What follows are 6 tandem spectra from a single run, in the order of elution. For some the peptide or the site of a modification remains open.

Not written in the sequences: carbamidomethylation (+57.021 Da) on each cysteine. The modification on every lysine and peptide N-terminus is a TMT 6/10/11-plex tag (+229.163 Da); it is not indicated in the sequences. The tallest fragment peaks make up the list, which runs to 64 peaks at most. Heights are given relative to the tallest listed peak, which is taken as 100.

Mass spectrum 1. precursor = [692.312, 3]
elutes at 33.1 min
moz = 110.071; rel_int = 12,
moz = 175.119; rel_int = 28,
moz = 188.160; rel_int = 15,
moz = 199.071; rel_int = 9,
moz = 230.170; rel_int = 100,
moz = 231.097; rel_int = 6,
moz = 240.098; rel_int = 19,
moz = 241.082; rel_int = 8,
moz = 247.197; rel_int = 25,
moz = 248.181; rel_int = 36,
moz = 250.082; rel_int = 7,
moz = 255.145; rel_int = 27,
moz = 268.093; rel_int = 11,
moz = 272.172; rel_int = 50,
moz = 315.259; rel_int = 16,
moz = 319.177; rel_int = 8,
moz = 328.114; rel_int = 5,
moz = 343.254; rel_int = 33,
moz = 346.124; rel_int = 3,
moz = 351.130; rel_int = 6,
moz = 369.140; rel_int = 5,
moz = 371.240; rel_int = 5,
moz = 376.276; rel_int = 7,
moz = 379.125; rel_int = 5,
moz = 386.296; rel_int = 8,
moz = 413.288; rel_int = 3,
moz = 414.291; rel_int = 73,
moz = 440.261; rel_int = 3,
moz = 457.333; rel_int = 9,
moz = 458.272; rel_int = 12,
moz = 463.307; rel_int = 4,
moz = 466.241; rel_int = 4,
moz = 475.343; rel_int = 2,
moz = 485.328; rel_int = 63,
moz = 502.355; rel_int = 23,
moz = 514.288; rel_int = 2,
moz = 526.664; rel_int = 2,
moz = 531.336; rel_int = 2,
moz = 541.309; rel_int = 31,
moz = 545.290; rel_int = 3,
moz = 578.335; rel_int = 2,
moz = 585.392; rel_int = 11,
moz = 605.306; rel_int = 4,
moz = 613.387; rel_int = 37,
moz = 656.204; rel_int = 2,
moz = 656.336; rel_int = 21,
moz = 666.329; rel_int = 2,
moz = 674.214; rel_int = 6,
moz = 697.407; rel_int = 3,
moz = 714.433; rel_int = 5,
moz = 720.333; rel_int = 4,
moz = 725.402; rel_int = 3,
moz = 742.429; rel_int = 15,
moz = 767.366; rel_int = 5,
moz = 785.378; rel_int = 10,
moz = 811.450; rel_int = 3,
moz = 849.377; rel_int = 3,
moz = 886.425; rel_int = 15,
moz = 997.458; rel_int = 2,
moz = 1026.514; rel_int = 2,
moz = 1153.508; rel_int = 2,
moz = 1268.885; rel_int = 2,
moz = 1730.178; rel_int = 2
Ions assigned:
ion	m/z
y(1)	175.119
y(2)	272.172
y(3)	371.240
y(4)	458.272
y(5)	605.306
y(6)	720.333
y(7)	849.377
b(1)	343.254
b(2)	414.291
b(3)	485.328
b(4)	613.387
b(5)	742.429
y(2)-NH3	255.145
y(4)-H2O	440.261
y(5)-CH4SO	541.309
y(6)-CH4SO	656.336
y(7)-CH4SO	785.378
y(8)-CH4SO	886.425
b(5)-NH3	725.402
b(6)-H3PO4	811.450
a(1)	315.259
a(2)	386.296
a(3)	457.333
a(4)	585.392
a(5)	714.433
internal-ET	231.097
internal-TED-H2O	328.114
internal-TED	346.124
whole tag	230.170
Best hit: LAAQES[Phospho]SETEDM[Oxidation]SVPR
How sure: outside chance, 35%
Other contenders: LAAQESS[Phospho]ETEDM[Oxidation]SVPR - outside chance, 30%; LAAQESSET[Phospho]EDM[Oxidation]SVPR - outside chance, 30%
From protein: WASH complex subunit 2A (WASHC2A, Q641Q2)
Organism: Homo sapiens

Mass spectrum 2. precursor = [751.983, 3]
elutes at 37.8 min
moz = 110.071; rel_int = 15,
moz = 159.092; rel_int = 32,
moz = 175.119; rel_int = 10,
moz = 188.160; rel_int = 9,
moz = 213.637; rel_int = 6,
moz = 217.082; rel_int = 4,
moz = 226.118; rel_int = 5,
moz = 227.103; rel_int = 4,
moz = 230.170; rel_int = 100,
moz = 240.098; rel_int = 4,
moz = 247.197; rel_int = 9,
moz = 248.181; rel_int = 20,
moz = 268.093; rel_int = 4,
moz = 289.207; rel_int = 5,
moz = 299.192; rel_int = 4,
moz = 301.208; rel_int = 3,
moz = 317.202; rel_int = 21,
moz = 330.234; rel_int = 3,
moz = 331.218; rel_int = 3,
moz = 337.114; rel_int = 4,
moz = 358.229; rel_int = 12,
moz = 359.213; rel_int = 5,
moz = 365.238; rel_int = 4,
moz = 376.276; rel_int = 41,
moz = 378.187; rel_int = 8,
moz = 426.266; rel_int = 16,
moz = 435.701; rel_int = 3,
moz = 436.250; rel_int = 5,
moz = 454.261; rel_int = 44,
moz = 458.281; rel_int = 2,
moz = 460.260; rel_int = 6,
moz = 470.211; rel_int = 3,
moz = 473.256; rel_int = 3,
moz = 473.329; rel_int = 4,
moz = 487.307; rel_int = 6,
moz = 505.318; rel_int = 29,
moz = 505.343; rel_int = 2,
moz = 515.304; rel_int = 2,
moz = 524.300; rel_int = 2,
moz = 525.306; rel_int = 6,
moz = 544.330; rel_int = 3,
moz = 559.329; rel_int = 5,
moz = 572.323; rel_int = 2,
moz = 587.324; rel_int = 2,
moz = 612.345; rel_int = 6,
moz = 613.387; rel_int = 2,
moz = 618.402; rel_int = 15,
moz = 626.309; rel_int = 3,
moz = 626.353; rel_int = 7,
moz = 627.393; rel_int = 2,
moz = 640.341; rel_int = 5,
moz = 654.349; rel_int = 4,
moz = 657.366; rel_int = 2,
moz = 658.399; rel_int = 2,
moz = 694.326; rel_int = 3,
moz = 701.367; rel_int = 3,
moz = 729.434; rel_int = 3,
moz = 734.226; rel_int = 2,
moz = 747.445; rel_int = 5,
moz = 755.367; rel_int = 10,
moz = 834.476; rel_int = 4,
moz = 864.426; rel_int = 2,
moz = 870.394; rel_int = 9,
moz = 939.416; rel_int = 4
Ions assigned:
ion	m/z
y(1)	376.276
y(2)	505.318
y(3)	618.402
y(4)	747.445
y(5)	834.476
b(1)	317.202
b(2)	454.261
b(3)	640.341
b(4)	755.367
b(4)++	378.187
b(5)	870.394
b(5)++	435.701
y(2)-H2O	487.307
y(4)-H2O	729.434
b(2)-H2O	436.250
b(6)-H3PO4	939.416
b(6)-H3PO4++	470.211
a(1)	289.207
a(2)	426.266
a(3)	612.345
internal-SE	217.082
H immonium	110.071
W immonium	159.092
whole tag	230.170
Best hit: SHWDDS[Phospho]TS[Phospho]DSELEK
How sure: uncertain, 55%
Other contenders: SHWDDS[Phospho]T[Phospho]SDSELEK - outside chance, 35%
From protein: Microtubule-associated protein 1A (MAP1A, P78559)
Organism: Homo sapiens

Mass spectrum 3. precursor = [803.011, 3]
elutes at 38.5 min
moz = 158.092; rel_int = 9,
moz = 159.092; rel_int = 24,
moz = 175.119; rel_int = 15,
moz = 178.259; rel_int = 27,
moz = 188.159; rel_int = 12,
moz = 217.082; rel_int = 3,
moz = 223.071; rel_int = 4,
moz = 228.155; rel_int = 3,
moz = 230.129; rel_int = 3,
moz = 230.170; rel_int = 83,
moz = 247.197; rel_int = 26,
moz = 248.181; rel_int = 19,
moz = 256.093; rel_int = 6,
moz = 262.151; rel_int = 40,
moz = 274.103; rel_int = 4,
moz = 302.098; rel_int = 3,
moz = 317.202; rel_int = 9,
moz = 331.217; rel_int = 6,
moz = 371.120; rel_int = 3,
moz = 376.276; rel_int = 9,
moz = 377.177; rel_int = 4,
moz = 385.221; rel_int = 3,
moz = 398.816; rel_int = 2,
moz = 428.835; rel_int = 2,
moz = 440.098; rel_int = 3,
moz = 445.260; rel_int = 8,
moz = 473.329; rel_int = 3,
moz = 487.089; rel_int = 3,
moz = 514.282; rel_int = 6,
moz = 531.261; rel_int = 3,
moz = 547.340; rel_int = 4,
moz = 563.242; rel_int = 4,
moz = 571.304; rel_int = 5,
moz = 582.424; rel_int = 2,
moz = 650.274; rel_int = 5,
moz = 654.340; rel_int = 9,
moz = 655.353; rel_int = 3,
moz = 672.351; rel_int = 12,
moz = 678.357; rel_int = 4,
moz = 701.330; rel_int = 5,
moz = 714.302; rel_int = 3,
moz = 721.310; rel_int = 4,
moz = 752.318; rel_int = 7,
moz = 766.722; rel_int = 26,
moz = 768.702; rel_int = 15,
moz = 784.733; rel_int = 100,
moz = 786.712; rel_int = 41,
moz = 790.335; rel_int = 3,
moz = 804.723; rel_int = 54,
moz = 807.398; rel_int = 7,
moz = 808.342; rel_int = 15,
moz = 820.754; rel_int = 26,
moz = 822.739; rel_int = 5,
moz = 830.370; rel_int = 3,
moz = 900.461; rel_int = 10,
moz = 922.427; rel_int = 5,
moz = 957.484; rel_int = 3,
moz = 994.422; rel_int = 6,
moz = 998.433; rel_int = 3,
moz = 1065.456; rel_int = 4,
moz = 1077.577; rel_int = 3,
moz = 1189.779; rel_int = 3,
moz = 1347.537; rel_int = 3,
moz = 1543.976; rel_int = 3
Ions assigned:
ion	m/z
y(1)	175.119
y(2)	262.151
y(3)	377.177
y(5)	563.242
y(6)	650.274
y(7)	721.310
y(8)	808.342
y(9)	994.422
y(10)	1065.456
b(1)	317.202
b(2)	445.260
b(7)	998.433
y(1)-NH3	158.092
y(8)-H2O	790.335
b(3)-H3PO4	514.282
b(4)-H3PO4	571.304
b(5)-H3PO4	672.351
b(5)-H2O	752.318
b(7)-H3PO4	900.461
b(8)-H3PO4	957.484
internal-GES-H2O	256.093
internal-GES	274.103
internal-DGE	302.098
W immonium	159.092
whole tag	230.170
Best hit: SQS[Phospho]GTLDGESAAWSASGEDSR
How sure: probable, 95%
Other contenders: none found
Bonds covered: 12 of 20
From protein: Tuberin (TSC2, P49815)
Organism: Homo sapiens

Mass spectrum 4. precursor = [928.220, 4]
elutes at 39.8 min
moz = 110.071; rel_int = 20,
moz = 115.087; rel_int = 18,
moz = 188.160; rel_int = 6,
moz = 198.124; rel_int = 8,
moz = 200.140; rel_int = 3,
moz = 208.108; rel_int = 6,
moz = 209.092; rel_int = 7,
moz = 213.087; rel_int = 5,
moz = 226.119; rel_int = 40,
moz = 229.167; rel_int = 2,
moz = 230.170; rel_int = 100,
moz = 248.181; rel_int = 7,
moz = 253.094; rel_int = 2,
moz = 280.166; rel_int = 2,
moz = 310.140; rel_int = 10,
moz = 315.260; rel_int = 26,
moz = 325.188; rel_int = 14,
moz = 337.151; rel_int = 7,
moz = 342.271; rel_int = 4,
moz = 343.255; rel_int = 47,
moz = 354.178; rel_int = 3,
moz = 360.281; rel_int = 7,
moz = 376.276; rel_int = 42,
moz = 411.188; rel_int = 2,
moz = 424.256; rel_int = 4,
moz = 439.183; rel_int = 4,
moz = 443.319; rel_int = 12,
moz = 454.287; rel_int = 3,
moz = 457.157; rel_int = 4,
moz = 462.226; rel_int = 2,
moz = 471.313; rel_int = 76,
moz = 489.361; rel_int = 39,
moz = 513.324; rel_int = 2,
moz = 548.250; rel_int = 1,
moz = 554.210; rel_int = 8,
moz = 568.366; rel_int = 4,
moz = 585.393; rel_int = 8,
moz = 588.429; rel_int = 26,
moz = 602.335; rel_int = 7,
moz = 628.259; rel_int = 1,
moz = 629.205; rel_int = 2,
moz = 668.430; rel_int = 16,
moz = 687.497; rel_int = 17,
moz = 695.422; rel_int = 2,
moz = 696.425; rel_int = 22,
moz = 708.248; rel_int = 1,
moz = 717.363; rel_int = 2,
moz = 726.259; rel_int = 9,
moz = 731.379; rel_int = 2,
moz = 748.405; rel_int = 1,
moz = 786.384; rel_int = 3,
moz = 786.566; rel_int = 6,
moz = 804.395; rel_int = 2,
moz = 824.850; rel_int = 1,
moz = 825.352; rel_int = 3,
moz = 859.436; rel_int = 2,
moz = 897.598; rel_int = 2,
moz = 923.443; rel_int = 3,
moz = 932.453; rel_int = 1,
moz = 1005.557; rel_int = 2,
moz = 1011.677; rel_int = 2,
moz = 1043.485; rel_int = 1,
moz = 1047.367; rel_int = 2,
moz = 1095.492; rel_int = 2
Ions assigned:
ion	m/z
y(1)	376.276
y(2)	489.361
y(3)	588.429
y(4)	687.497
y(5)	786.566
y(7)	1011.677
y(18)+++	859.436
y(23)++++	786.384
b(1)	343.255
b(2)	471.313
b(3)	568.366
b(4)	696.425
b(7)	1005.557
y(6)-NH3	897.598
b(2)-NH3	454.287
a(1)	315.260
a(2)	443.319
a(4)	668.430
internal-QP-CO	198.124
internal-PD	213.087
internal-QP	226.119
internal-DH	253.094
internal-PPD	310.140
internal-PQV	325.188
internal-QPQ	354.178
internal-PQVV	424.256
internal-PPDE	439.183
internal-PDED	457.157
internal-PPDED	554.210
internal-DKE	602.335
internal-PDEDGD	629.205
internal-DKED	717.363
internal-KEDE	731.379
H immonium	110.071
whole tag	230.170
Best hit: IQPQPPDEDGDHS[Phospho]DKEDEQPQVVVLK
How sure: probable, 90%
Other contenders: none found
Bonds covered: 12 of 25
From protein: Uncharacterized protein KIAA1143 (KIAA1143, Q96AT1)
Organism: Homo sapiens

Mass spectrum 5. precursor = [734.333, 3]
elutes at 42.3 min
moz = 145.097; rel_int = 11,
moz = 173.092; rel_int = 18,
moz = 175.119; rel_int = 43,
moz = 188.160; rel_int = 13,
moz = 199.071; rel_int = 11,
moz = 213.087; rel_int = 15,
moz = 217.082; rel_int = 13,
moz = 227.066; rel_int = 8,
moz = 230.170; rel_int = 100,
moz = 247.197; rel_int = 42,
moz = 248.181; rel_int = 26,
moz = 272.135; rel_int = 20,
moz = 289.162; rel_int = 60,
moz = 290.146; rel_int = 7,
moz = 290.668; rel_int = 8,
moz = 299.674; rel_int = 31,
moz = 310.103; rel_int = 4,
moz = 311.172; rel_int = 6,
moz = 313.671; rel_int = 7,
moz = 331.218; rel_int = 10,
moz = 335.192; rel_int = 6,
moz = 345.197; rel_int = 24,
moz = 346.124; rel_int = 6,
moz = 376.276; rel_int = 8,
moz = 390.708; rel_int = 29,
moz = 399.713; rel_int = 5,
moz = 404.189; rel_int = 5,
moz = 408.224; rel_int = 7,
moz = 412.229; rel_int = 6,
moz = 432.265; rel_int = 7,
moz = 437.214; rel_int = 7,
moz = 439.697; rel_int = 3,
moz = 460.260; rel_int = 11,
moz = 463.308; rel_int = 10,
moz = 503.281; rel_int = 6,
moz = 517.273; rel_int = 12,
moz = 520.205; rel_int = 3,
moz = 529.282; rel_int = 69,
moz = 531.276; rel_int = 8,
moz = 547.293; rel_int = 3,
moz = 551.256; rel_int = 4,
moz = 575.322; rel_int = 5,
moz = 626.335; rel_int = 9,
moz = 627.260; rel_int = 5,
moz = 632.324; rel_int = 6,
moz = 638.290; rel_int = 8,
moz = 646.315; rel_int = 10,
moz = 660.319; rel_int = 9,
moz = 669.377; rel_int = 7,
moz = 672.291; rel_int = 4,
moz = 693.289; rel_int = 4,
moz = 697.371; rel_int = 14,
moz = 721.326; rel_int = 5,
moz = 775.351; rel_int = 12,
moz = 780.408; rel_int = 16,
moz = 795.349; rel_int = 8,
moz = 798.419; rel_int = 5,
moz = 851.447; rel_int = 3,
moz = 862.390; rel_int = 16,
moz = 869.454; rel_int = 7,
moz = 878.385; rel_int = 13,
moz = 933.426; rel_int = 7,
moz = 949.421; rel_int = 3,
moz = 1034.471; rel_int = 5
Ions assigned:
ion	m/z
y(1)	175.119
y(2)	289.162
y(3)	404.189
y(4)	517.273
y(5)	646.315
y(6)	775.351
y(7)	862.390
y(8)	933.426
y(9)	1034.471
b(1)	331.218
b(2)	460.260
b(3)	627.260
b(5)	795.349
y(2)-NH3	272.135
b(3)-H3PO4	529.282
b(4)-H3PO4	626.335
b(5)-H3PO4	697.371
b(6)-H3PO4	798.419
b(6)-H2O	878.385
b(7)-H3PO4	869.454
b(7)-H2O	949.421
a(2)	432.265
internal-AT-CO	145.097
internal-AT	173.092
internal-SE-H2O	199.071
internal-SE	217.082
internal-SEE	346.124
whole tag	230.170
Best hit: TES[Phospho]PATAAETASEELDNR
How sure: secure, 99%
Other contenders: none found
Bonds covered: 13 of 17
From protein: Structural maintenance of chromosomes protein 4 (SMC4, Q9NTJ3)
Organism: Homo sapiens

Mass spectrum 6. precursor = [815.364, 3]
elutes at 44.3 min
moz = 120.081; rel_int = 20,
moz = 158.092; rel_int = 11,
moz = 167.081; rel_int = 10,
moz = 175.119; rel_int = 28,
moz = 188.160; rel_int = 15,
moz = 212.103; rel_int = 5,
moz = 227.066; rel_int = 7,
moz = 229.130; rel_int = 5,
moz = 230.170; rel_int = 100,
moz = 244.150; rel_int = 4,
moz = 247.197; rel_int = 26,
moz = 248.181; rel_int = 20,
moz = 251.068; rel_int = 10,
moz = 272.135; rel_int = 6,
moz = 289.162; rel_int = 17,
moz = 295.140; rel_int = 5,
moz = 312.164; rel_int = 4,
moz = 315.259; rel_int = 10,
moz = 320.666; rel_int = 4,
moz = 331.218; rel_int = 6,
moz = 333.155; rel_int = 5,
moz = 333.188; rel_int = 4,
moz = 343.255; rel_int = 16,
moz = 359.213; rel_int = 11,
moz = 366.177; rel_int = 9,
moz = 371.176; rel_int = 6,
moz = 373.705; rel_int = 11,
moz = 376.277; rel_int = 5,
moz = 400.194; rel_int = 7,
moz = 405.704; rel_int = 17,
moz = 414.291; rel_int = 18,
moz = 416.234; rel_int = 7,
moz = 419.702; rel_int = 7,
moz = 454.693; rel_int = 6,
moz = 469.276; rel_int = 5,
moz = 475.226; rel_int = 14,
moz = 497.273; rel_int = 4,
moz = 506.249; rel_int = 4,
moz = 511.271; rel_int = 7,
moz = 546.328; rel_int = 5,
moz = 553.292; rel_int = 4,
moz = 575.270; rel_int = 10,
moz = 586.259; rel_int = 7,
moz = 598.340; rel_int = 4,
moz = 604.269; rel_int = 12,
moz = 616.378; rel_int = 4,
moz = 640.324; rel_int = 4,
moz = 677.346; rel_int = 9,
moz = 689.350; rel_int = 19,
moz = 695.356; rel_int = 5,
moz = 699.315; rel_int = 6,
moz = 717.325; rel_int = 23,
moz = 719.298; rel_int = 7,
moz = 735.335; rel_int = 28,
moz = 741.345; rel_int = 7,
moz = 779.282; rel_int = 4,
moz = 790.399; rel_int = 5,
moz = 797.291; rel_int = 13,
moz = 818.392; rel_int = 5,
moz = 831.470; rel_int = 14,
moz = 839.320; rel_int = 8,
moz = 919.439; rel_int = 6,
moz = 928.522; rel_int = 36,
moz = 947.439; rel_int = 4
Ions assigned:
ion	m/z
y(1)	175.119
y(3)	333.188
y(6)	616.378
y(9)	831.470
y(9)++	416.234
y(10)	928.522
b(1)	359.213
b(2)	506.249
y(1)-NH3	158.092
y(2)-NH3	229.130
b(3)-H3PO4	575.270
b(5)-H3PO4	839.320
a(1)	331.218
internal-PGG	212.103
internal-PGGTAL	497.273
whole tag	230.170
Best hit: EM[Oxidation]S[Phospho]PS[Phospho]PPAAQDPGGTALVSAR
How sure: probable, 90%
Other contenders: none found
Bonds covered: 7 of 20
From protein: Centrosomal protein of 170 kDa protein B (CEP170B, Q9Y4F5)
Organism: Homo sapiens

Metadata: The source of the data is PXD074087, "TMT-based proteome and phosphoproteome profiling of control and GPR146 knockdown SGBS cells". Biological source: Homo sapiens. Recorded for this sample: strain: SGBS; material: preadipocyte cells; extract: TiO2-enriched phosphopeptides; multiplexed conditions: control and GPR146 knockdown, 3 replicates each. Digestion: trypsin. Tandem mass spectra were obtained on Orbitrap Fusion Lumos by means of HCD fragmentation.